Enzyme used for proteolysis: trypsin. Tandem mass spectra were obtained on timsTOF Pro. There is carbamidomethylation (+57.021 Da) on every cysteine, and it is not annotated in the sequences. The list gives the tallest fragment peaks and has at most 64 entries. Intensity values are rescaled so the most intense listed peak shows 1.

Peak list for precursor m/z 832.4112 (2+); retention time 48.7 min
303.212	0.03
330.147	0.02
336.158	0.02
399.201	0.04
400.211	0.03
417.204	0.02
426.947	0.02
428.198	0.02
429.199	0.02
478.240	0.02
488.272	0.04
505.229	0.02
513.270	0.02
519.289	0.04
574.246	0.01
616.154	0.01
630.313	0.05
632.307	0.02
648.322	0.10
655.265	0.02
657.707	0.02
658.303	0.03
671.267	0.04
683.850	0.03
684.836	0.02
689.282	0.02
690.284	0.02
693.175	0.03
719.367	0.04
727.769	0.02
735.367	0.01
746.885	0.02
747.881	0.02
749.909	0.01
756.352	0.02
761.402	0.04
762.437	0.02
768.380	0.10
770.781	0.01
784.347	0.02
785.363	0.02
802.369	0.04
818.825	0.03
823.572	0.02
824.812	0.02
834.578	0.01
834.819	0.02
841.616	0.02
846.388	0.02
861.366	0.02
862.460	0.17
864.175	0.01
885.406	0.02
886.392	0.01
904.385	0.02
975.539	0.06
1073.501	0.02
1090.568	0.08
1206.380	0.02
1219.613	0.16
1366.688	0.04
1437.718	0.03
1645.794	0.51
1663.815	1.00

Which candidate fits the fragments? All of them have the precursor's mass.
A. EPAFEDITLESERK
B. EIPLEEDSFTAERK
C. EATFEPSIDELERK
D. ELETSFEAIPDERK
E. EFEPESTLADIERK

Answer: A
Series b and y, matched ions: 16 for A, 1 for B, 1 for C, 1 for D and 1 for E.

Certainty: near certain, 99%
Fragment ions: y2 303.212, y8(2+) 488.272, int FEDI 505.229, y4 519.289, b5 574.246, y5-H2O 630.313, y5 648.322, b6-H2O 671.267, y11(2+) 683.850, b6 689.282, y12(2+) 719.367, y6 761.402, b7-H2O 784.347, b7 802.369, y7 862.460, b8-H2O 885.406, y8 975.539, y9 1090.568, y10 1219.613, y11 1366.688, y12 1437.718, precursor 1663.815